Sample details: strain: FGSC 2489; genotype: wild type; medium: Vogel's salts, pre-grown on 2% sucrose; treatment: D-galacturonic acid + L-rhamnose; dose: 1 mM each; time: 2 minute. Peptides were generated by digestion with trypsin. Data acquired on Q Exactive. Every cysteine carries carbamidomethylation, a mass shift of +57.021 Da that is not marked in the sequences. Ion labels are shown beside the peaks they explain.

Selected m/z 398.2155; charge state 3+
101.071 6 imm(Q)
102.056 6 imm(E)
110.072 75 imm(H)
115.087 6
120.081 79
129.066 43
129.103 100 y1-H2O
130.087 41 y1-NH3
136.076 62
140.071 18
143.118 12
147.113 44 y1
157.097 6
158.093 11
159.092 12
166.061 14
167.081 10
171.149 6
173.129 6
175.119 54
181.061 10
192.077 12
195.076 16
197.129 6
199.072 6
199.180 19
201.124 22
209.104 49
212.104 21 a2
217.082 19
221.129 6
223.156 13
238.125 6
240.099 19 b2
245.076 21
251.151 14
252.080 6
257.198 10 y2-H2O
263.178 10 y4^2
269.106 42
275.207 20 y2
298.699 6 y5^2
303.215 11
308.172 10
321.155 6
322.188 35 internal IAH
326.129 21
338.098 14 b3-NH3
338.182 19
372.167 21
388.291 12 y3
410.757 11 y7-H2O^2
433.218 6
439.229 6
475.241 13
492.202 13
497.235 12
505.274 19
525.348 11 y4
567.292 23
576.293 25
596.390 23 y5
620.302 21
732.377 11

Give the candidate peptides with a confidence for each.
(pyro)-QQDEIAHIKK (confident, 99%)

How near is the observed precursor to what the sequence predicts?
Computed m/z 398.2155, giving -0.1 ppm error.

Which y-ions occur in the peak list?
y1, y2, y3, y4 and y5.

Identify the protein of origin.
ATP-binding cassette sub-family F member 2 (NCU08920, Q1K670), residues 328 to 337.